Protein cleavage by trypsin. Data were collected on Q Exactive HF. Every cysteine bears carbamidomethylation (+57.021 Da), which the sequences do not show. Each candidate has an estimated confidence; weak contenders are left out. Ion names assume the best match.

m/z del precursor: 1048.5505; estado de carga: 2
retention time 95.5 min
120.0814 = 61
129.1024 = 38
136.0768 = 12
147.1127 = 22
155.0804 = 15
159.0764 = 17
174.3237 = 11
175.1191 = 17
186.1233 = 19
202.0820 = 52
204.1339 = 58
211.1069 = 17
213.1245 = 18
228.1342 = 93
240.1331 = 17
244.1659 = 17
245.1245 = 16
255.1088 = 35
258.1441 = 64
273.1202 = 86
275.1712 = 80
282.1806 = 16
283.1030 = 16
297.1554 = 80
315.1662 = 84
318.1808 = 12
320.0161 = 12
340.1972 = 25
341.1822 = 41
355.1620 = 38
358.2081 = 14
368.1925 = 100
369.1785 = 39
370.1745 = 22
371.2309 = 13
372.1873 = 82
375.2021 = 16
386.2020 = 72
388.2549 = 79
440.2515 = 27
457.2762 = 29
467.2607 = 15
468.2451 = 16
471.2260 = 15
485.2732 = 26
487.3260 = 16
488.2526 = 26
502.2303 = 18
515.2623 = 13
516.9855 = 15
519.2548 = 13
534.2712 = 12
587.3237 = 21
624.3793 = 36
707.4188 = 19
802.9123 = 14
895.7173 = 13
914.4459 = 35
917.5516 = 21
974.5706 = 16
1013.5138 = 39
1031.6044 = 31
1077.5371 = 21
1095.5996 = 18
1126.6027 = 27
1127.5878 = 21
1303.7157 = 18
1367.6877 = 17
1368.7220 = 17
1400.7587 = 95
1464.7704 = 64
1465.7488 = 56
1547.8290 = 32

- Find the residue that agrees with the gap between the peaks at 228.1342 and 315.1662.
  Observed 87.0320, residue mass 87.0320, matched to serine (S).

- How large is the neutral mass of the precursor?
  Computed: 2095.086 Da. Method: (m/z − 1.00728) × 2.

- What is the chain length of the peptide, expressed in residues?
  Residue count: 21.

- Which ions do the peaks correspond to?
  y_1 +K at 147.11, y_2 +G at 204.13, y_3 +A at 275.17, y_4 +I at 388.25, y_5 +V at 487.33, y_6 +H at 624.38, y_11 at 1095.60, y_15 at 1464.77, b_2 +LN at 228.13, b_3 +S at 315.17, b_4 +A at 386.20, b_5 +V at 485.27, y_1-H2O at 129.10, y_2-H2O at 186.12, y_3-NH3 at 258.14, y_4-NH3 at 371.23, y_7-CH4SO at 707.42, y_9-CH4SO at 917.55, y_11-CH4SO at 1031.60, y_14-CH4SO at 1303.72, y_15-CH4SO at 1400.76, y_16-CH4SO at 1547.83, b_2-NH3 at 211.11, b_3-H2O at 297.16, b_4-H2O at 368.19, b_4-NH3 at 369.18, b_5-H2O at 467.26, b_5-NH3 at 468.25, a_4 at 358.21, a_5 at 457.28, internal PG at 155.08, internal SA at 159.08, internal NS at 202.08, internal NSA-H2O at 255.11, internal NSA at 273.12, internal AVF at 318.18, internal PGSQ at 370.17, internal NSAV at 372.19, imm(F) at 120.08

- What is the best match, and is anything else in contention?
  LNSAVFPGSQGGPLM(+15.99)HVIAGK
Estimated confidence: near certain

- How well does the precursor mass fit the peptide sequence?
  The calculated value is m/z 1048.5515, and the resulting error is -1.0 ppm.

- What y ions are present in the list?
  y1, y2, y3, y4, y5, y6, y11 and y15.